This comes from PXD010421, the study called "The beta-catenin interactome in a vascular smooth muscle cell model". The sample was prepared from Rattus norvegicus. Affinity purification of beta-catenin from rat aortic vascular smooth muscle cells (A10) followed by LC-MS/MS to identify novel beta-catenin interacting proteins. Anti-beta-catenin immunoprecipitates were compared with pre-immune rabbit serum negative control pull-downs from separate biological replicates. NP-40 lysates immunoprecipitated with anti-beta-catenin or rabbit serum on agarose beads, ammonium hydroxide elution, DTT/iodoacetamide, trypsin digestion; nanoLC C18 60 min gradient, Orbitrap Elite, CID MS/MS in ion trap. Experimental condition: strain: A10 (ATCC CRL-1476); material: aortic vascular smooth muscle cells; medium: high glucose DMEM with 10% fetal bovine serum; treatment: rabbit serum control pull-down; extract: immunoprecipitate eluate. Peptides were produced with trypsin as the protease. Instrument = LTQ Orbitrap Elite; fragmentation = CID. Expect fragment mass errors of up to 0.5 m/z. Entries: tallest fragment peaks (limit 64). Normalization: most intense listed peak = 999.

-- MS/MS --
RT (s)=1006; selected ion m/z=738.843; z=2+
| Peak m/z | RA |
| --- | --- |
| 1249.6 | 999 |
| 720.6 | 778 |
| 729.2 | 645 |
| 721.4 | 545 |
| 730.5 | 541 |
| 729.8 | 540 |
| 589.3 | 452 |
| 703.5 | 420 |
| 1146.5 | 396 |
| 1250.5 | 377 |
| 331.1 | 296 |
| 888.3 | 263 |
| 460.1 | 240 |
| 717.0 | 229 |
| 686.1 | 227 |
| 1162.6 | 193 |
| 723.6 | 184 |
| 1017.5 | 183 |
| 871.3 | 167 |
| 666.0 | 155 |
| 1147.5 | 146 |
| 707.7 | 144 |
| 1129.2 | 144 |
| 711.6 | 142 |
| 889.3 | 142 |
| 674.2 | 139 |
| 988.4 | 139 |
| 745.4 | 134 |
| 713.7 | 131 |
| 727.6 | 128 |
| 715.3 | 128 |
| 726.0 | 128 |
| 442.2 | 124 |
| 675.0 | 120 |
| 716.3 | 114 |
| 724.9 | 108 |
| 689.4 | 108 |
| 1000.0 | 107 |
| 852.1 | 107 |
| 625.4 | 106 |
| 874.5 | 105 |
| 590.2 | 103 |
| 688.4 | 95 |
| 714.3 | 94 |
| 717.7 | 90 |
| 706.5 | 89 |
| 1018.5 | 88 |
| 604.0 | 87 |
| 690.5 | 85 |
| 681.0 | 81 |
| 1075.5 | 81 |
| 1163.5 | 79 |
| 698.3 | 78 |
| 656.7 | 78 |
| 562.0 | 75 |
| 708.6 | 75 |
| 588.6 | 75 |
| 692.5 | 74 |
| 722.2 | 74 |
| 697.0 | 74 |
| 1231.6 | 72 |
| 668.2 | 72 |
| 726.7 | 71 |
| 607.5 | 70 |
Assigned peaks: 1249.6 = y12 | 729.8 = prec-H2O++ | 589.3 = y5 | 1146.5 = b11 | 1250.5 = y12 iso1 | 331.1 = y3 | 888.3 = b9 | 460.1 = y4 | 1162.6 = y11 | 1017.5 = b10 | 871.3 = b9-NH3 | 1147.5 = b11 iso1 | 889.3 = b9 iso1 | 988.4 = y9 | 745.4 = y7 | 715.3 = b7-NH3 | 442.2 = y4-H2O | 625.4 = y12++ | 874.5 = y8 | 590.2 = y5 iso1 | 688.4 = y6 | 714.3 = b7-H2O | 1018.5 = b10 iso1 | 1075.5 = y10 | 1163.5 = y11 iso1 | 1231.6 = y12-H2O
Match: [Carbamidomethyl]-GISSSNEGVEEPSK
Est. probability: 70%
Measured neutral mass: 1475.671 Da